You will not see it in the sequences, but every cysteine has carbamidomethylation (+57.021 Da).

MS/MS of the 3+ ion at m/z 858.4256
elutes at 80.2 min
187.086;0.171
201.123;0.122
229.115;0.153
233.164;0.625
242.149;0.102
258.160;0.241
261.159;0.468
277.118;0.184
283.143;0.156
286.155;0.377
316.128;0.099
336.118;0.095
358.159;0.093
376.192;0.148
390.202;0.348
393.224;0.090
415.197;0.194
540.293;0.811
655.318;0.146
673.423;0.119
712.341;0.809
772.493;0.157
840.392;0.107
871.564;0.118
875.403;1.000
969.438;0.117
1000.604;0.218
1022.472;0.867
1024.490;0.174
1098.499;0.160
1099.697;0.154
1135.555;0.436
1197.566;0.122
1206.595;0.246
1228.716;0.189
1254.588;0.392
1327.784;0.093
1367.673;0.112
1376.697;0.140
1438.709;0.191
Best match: VWEIFDHNGVGLALFYGDFFAR, secure, 99%
Chemical formula: C125H169N29O31 | Calculated mass: 2572.2539 Da | Explained intensity: 63% | Bond coverage: 13 of 21 | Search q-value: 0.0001 | Protein: Dipeptidyl carboxypeptidase (dcp, P24171) | Position in protein: 397-418 | Organism: Escherichia coli | Residues the ladder does not order: V1-W2, I4-G9, F20-R22
Peak annotations:
y(3) 393.224
y(4) 540.293
y(5) 655.318
y(6) 712.341
y(7) 875.403
y(8) 1022.472
y(9) 1135.555
y(10) 1206.595
y(12) 1376.697
b(2) 286.155
b(3) 415.197
b(9) 1098.499
b(10) 1197.566
b(11) 1254.588
b(12) 1367.673
b(13) 1438.709
a(2) 258.160
int. GLA 242.149
int. WE 316.128
int. YGD 336.118
Probable second peptide in the scan: LFEVEVEVVNTLVVK [z=2] - b(2) 261.159, b(3) 390.202, y(6) 673.423, y(7) 772.493, y(8) 871.564, y(9) 1000.604, y(11) 1228.716, y(12) 1327.784

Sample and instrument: Species: Escherichia coli. Peptides were produced with trypsin as the protease. The peptide ions were fragmented by HCD; the mass spectrometer was Q Exactive.